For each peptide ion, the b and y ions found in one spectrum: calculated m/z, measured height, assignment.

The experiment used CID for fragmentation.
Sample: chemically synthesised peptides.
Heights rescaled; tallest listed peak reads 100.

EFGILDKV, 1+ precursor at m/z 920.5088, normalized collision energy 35
277.118/2% [b2]  334.140/15% [b3]  361.208/53% [y3]  447.224/51% [b4]  474.292/83% [y4]  560.308/46% [b5]  587.376/17% [y5]  644.398/80% [y6]
675.335/69% [b6]  791.466/76% [y7]  803.430/100% [b7]

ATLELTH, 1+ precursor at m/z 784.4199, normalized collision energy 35
257.124/60% [y2]  286.176/6% [b3]  370.208/50% [y3]  415.219/38% [b4]  499.251/31% [y4]  528.303/35% [b5]  612.335/38% [y5]  629.350/100% [b6]
713.383/6% [y6]

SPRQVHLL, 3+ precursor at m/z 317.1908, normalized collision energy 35
132.102/12% [y1]  171.100/2% [b3^2]  185.092/4% [b2]  235.130/8% [b4^2]  245.186/12% [y2]  305.190/34% [y5^2]  341.193/2% [b3]  353.193/55% [b6^2]
382.245/5% [y3]  383.240/30% [y6^2]  409.735/80% [b7^2]  431.767/100% [y7^2]  469.252/2% [b4]  481.313/7% [y4]  568.320/2% [b5]  609.372/2% [y5]

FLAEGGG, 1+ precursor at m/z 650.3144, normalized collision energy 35
190.082/3% [y3]  261.160/21% [b2]  319.125/26% [y4]  332.197/21% [b3]  390.162/56% [y5]  461.239/100% [b4]  503.246/3% [y6]  518.261/55% [b5]
575.282/59% [b6]

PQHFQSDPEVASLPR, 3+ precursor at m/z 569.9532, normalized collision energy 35
175.119/1% [y1]  226.119/2% [b2]  272.172/22% [y2]  319.656/2% [b5^2]  321.700/2% [y6^2]  363.178/4% [b3]  385.256/10% [y3]  386.222/2% [y7^2]
420.685/46% [b7^2]  434.748/100% [y8^2]  469.212/3% [b8^2]  472.288/47% [y4]  492.261/3% [y9^2]  510.246/3% [b4]  533.733/39% [b9^2]  535.777/2% [y10^2]
543.325/63% [y5]  583.267/34% [b10^2]  599.807/1% [y11^2]  618.786/56% [b11^2]  638.305/6% [b5]  642.393/27% [y6]  662.302/12% [b12^2]  673.341/4% [y12^2]
718.844/26% [b13^2]  725.337/4% [b6]  767.370/1% [b14^2]  771.436/4% [y7]  805.900/4% [y14^2]  840.363/58% [b7]  868.489/17% [y8]  1066.459/7% [b9]

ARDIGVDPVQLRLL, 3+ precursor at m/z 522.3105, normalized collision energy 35
201.147/2% [y3^2]  245.186/7% [y2]  306.677/5% [b6^2]  321.719/15% [y5^2]  343.172/1% [b3]  364.190/17% [b7^2]  371.253/3% [y6^2]  401.287/19% [y3]
412.717/32% [b8^2]  419.779/100% [y7^2]  456.257/15% [b4]  462.251/87% [b9^2]  477.293/87% [y8^2]  513.278/52% [b5]  514.371/36% [y4]  555.338/3% [y10^2]
582.822/16% [b11^2]  611.880/3% [y11^2]  612.346/23% [b6]  642.430/92% [y5]  660.873/48% [b12^2]  669.393/4% [y12^2]  717.415/62% [b13^2]  727.373/50% [b7]
741.498/5% [y6]  824.426/8% [b8]  838.551/10% [y7]  923.495/8% [b9]  953.578/3% [y8]

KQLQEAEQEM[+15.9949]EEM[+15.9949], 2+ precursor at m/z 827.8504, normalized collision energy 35
257.161/2% [b2]  295.096/10% [y2]  370.245/17% [b3]  424.138/7% [y3]  498.303/21% [b4]  571.174/43% [y4]  616.285/5% [b10^2]  627.346/48% [b5]
680.806/19% [b11^2]  698.383/73% [b6]  700.216/31% [y5]  745.327/100% [b12^2]  955.484/74% [b8]  957.318/49% [y7]  1028.355/50% [y8]  1084.527/78% [b9]
1157.397/41% [y9]  1231.562/46% [b10]  1285.456/19% [y10]  1360.605/55% [b11]  1398.540/19% [y11]  1489.647/41% [b12]

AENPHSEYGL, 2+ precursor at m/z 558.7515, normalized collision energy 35
189.123/18% [y2]  201.087/27% [b2]  315.130/18% [b3]  352.187/28% [y3]  353.164/9% [y6^2]  401.690/9% [y7^2]  412.183/2% [b4]  458.712/14% [y8^2]
464.693/9% [b8^2]  481.229/3% [y4]  493.204/50% [b9^2]  523.233/10% [y9^2]  549.242/100% [b5]  568.261/4% [y5]  636.274/6% [b6]  705.320/19% [y6]
765.316/35% [b7]  802.373/80% [y7]  916.416/72% [y8]  928.380/61% [b8]  985.401/28% [b9]

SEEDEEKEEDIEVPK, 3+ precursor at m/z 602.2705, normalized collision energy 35
217.082/8% [b2]  244.166/4% [y2]  343.234/2% [y3]  346.124/2% [b3]  461.151/1% [b4]  472.277/5% [y4]  479.740/1% [y8^2]  488.691/2% [b8^2]
543.787/4% [y9^2]  553.212/5% [b9^2]  585.361/5% [y5]  590.194/9% [b5]  610.726/1% [b10^2]  667.268/2% [b11^2]  672.830/5% [y11^2]  700.388/8% [y6]
719.237/2% [b6]  730.344/21% [y12^2]  731.789/4% [b12^2]  781.323/4% [b13^2]  794.865/100% [y13^2]  829.430/4% [y7]  847.332/1% [b7]  859.386/3% [y14^2]
958.473/1% [y8]  976.374/1% [b8]  1220.444/1% [b10]

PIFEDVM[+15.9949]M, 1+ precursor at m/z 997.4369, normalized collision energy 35
297.094/5% [y2]  358.213/7% [b3]  396.162/2% [y3]  487.255/43% [b4]  511.189/3% [y4]  602.282/99% [b5]  640.232/8% [y5]  701.350/100% [b6]
787.300/26% [y6]  848.386/60% [b7]